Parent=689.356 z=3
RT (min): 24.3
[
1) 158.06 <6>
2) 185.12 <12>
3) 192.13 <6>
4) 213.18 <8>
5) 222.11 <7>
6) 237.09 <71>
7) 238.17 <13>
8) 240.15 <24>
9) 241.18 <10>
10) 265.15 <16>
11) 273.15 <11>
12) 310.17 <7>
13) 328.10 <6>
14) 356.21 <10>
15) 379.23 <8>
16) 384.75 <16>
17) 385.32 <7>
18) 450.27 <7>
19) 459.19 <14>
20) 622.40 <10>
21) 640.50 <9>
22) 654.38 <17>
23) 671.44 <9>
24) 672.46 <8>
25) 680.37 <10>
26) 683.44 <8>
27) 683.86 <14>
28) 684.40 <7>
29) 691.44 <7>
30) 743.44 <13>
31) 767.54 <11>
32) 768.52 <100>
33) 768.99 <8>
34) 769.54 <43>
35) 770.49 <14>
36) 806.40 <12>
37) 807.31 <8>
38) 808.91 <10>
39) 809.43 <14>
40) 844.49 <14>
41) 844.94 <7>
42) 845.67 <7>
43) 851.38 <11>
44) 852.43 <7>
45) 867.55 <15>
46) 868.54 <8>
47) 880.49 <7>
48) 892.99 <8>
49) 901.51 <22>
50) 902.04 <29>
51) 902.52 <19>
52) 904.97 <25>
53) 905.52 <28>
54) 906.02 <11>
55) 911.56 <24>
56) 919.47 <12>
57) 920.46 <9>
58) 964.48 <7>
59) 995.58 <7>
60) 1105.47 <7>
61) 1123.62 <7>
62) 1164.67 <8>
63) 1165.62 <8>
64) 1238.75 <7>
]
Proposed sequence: EKPTEITEEELIESYKK 90%
Mods: none; Chemical formula: C91H148N20O34; Calculated mass: 2065.0467 Da; Intensity explained: 11%; Bonds covered: 4 of 16; From protein: Uncharacterized protein (Nmar_0269, A9A337); Residues: 223-239; Organism: Nitrosopumilus maritimus
Fragment assignments: 240.15 [b2-H2O], 654.38 [y5], 680.37 [b6-H2O], 683.44 [p-H2O 3+], 767.54 [y6], 880.49 [y7], 904.97 [y15 2+]

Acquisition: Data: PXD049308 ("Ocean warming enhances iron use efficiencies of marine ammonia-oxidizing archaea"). Source organism: Nitrosopumilus maritimus SCM1. Digestion: trypsin. The mass spectrometer used for acquisition was Orbitrap Fusion. Low-resolution MS/MS; allow 0.5 m/z on fragment masses.